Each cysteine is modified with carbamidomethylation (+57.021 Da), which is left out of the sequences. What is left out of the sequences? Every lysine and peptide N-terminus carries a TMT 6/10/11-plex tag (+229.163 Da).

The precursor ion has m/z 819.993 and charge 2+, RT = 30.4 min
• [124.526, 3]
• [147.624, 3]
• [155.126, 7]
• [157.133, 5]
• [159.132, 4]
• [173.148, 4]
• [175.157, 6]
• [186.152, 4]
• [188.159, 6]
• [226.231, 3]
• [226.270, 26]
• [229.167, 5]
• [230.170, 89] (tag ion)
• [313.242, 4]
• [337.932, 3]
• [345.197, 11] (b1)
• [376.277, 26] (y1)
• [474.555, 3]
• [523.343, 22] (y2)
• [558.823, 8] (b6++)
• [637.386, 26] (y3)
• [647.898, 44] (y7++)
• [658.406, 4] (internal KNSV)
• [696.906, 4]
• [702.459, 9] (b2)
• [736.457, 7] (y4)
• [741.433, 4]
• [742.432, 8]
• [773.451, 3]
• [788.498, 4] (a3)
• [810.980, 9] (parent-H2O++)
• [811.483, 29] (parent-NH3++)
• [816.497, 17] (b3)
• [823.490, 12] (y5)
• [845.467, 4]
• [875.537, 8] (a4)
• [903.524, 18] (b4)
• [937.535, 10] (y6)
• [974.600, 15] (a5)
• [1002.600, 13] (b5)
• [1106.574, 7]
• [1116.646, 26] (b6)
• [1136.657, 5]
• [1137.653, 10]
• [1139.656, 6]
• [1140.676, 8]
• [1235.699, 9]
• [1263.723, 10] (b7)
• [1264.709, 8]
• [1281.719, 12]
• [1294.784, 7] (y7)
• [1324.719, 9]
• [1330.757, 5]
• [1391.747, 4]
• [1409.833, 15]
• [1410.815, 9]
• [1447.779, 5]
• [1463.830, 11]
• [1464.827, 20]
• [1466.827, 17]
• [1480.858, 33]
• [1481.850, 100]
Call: DKNSVNFK (prob. 99%)
Elemental formula: C65[13C]12H126N15[15N]3O20 | Theoretical neutral mass: 1637.9709 Da | Explained intensity: 51% | Protein match: X-ray repair cross-complementing protein 6 (XRCC6, P12956)

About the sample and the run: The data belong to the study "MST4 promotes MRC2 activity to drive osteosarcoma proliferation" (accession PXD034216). Taxon: Homo sapiens. The sample: strain: SaOS-2; material: osteosarcoma cells; tmt mix: MST4 overexpression and empty vector control, three replicates each. Cleavage enzyme: trypsin. The mass spectrometer used was Orbitrap Fusion, with HCD as the fragmentation method.